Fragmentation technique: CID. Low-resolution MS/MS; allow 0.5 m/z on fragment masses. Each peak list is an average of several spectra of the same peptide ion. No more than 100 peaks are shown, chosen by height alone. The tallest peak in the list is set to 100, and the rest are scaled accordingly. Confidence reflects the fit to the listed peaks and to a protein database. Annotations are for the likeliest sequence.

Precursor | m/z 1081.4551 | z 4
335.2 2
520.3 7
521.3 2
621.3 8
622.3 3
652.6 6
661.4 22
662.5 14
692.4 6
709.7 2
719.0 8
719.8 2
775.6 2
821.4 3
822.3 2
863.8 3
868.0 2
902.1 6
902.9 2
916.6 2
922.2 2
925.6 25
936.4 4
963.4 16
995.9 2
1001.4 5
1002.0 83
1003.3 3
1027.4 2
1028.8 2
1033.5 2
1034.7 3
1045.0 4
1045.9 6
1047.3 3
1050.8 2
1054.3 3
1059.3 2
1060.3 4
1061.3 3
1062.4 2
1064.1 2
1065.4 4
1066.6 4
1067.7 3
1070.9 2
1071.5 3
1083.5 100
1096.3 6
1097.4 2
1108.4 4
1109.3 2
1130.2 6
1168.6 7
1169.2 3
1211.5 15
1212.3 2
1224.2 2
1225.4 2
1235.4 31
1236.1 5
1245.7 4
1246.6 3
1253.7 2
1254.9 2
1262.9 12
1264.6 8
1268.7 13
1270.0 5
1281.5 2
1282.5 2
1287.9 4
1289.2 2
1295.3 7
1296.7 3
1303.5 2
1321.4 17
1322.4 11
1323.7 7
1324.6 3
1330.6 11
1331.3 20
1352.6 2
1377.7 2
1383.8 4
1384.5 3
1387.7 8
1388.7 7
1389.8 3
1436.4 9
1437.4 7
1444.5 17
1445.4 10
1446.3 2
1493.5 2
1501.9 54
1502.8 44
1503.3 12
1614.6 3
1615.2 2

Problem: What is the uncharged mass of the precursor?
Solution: First m/z − 1.00728, then × 4: 4321.791 Da.

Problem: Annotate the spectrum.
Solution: 335.2 = y2 +C(+57.02)R | 621.3 = y5 +TGQ | 692.4 = y6 +A | 821.4 = y7 +E | 936.4 = y8 +D | 1096.3 = y9 +C(+57.02) | 1321.4 = y11 +PQ | 661.4 = y11++ | 1436.4 = y12 +D | 719.0 = y12++ | 1245.7 = b21++ | 1295.3 = b22++ +V | 1323.7 = b23++ +G | 1387.7 = b25++ +GA | 925.6 = b25+++ | 1444.5 = b26++ +L | 1501.9 = b27++ +D | 1211.5 = b32+++ | 1268.7 = b34+++ +AT | 1330.6 = b36+++ +GQ | 1225.4 = b11-H2O | 963.4 = a9 or b26+++ | 822.3 = y7 isotope | 1097.4 = y9 isotope | 1322.4 = y11 isotope | 1437.4 = y12 isotope

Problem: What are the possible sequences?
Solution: C(+39.99)LPGHWGLSHDLLGC(+57.02)RPC(+57.02)DC(+57.02)DVGGALDPQC(+57.02)DEATGQC(+57.02)R
Certainty: 99%

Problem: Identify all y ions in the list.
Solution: y2, y5, y6, y7, y8, y9, y11 and y12.